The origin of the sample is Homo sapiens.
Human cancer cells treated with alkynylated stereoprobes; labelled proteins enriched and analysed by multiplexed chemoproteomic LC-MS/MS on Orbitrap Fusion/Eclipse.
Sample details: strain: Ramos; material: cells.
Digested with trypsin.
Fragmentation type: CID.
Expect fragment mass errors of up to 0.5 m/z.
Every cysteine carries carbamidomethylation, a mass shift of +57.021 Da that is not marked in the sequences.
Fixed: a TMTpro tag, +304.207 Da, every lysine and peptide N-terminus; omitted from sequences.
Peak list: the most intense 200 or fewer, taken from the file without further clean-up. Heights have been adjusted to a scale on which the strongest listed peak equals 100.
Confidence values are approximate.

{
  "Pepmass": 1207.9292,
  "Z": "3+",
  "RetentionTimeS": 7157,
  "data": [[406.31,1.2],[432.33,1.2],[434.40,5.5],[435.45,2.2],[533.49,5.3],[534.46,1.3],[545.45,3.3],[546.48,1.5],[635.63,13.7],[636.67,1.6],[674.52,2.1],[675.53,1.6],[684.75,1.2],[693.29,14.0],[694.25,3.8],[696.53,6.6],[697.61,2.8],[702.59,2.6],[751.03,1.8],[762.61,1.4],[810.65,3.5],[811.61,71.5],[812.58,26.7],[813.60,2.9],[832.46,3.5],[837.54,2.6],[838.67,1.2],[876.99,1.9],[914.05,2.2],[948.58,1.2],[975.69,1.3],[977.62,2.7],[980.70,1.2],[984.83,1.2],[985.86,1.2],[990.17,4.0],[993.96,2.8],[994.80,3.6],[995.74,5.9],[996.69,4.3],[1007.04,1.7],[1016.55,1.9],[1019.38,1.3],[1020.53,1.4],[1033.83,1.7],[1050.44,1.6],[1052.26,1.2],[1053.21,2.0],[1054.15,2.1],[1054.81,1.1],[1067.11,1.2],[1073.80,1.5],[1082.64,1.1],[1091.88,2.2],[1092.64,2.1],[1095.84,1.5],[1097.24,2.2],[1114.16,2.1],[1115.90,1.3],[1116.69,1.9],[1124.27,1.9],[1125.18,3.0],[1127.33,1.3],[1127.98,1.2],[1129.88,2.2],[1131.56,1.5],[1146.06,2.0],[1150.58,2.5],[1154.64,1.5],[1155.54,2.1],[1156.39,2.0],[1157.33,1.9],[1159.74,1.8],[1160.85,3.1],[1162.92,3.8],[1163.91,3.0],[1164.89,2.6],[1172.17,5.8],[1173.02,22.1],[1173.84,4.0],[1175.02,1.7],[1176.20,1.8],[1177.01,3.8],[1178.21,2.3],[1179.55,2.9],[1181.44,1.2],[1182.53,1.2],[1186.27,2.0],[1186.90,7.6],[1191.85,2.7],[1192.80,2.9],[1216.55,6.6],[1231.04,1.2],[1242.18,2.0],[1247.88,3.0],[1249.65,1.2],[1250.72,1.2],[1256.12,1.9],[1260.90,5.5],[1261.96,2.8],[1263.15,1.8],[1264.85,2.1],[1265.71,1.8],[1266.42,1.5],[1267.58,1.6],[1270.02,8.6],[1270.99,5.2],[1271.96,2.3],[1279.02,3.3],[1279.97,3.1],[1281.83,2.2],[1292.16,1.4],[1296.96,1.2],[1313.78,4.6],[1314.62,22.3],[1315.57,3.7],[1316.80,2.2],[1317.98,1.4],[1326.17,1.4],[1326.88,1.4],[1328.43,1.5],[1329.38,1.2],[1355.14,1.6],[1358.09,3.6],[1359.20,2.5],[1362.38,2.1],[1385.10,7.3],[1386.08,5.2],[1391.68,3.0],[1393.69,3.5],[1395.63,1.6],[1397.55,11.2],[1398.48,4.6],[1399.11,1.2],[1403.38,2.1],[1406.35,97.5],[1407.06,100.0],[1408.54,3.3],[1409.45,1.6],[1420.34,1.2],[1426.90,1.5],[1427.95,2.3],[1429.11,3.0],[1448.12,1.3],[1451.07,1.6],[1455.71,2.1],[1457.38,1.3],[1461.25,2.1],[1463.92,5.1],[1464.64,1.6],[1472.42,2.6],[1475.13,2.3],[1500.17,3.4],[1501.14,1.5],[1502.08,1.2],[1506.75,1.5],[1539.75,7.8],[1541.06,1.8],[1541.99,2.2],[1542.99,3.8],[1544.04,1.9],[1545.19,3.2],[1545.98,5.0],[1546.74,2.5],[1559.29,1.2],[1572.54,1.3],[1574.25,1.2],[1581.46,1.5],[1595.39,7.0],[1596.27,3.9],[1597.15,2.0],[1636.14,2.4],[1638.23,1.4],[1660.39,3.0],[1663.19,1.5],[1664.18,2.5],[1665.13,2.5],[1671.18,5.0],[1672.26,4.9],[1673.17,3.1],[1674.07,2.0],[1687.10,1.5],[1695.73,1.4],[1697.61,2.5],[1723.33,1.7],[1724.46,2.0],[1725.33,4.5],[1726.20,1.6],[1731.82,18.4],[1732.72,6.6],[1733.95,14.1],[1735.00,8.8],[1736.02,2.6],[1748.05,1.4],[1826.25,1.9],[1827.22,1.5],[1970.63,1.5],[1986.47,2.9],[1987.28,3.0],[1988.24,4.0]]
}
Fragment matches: 693.29 -> y8 2+ | 1173.02 -> y15 2+ | 1314.62 -> y18 2+ +PVS | 1406.35 -> y20 2+ +PS | 1463.92 -> y21 2+ +D | 434.40 -> b1 +E | 533.49 -> b2 +V | 696.53 -> b3 +Y | 811.61 -> b4 +D | 995.74 -> b6 +PS | 1191.85 -> b8 +PV | 1397.55 -> y20-H2O 2+ | 977.62 -> b6-H2O | 435.45 -> b1 M+1 | 534.46 -> b2 M+1 | 697.61 -> b3 M+1 | 812.58 -> b4 M+1 | 996.69 -> b6 M+1
ID: EVYDPSPVSPFICYYDDKYEIQ[Deamidated]ER (prob. 50%); else none of these (prob. 50%)
Precursor neutral mass: 3620.766 Da